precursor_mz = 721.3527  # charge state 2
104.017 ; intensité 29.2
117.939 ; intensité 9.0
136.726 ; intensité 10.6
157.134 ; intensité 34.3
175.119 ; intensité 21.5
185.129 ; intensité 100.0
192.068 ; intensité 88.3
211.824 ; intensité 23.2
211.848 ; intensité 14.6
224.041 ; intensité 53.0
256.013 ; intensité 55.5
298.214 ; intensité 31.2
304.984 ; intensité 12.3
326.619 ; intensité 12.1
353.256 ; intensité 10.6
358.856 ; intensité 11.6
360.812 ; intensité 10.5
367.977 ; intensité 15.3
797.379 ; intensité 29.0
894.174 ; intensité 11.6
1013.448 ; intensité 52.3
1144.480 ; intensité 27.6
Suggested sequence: LALMTDTGYVSDR
How sure: probable
Also possible: none close
Modified residues: none | Theoretical neutral mass: 1440.6919 Da | Mass error: -0.7 ppm | Explained intensity: 45% | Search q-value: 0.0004 | From protein: Exodeoxyribonuclease YycJ (yycJ, C0SP91) | Organism: Bacillus subtilis
What each peak is: 157.134 -> a2+, 175.119 -> y1+, 185.129 -> b2+, 298.214 -> b3+, 797.379 -> y7+, 1013.448 -> y9+, 1144.480 -> y10+

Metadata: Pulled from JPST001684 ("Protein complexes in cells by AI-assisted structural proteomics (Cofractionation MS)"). The sample analysed here came from Bacillus subtilis subsp. subtilis str. 168. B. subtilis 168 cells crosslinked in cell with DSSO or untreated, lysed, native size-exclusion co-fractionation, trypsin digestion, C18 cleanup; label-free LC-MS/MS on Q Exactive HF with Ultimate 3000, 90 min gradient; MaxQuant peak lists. Experimental condition: strain: 168. Proteins were proteolysed with trypsin.